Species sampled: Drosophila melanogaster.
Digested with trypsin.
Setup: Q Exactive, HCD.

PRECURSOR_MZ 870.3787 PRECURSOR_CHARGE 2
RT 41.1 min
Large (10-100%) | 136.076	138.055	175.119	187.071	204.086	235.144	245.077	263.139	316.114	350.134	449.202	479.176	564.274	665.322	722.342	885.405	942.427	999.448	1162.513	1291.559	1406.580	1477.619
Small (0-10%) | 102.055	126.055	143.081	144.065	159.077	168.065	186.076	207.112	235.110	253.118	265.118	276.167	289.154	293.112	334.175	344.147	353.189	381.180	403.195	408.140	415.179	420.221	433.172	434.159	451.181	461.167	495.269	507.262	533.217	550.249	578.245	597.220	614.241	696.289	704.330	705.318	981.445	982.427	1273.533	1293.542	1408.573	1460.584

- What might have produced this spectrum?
  VYADEYGGYGTGSGSTR (almost certain)

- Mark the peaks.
  102.055 -> imm. E, 136.076 -> imm. Y, 159.077 -> int(GT), 175.119 -> y1, 187.071 -> int(AD), 207.112 -> int(YA-CO), 235.110 -> int(YA), 235.144 -> a2, 245.077 -> int(DE), 263.139 -> b2, 265.118 -> int(EY-CO), 276.167 -> y2, 293.112 -> int(EY), 316.114 -> int(ADE), 334.175 -> b3, 350.134 -> int(YAD), 403.195 -> y4-NH3, 408.140 -> int(DEY), 420.221 -> y4, 449.202 -> b4, 479.176 -> int(YADE), 550.249 -> a5, 564.274 -> y6, 578.245 -> b5, 665.322 -> y7, 704.330 -> y8-H2O, 705.318 -> y8-NH3, 722.342 -> y8, 885.405 -> y9, 942.427 -> y10, 981.445 -> y11-H2O, 982.427 -> y11-NH3, 999.448 -> y11, 1162.513 -> y12, 1273.533 -> y13-H2O, 1291.559 -> y13, 1406.580 -> y14, 1460.584 -> y15-NH3, 1477.619 -> y15

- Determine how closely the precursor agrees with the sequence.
  The deviation from the calculated m/z of 870.3790 is -0.4 ppm.

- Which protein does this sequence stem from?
  Bancal protein (HnRNP-K, Q7KHL0), residues 184 to 200; the same sequence is also encoded elsewhere (other genes: 1).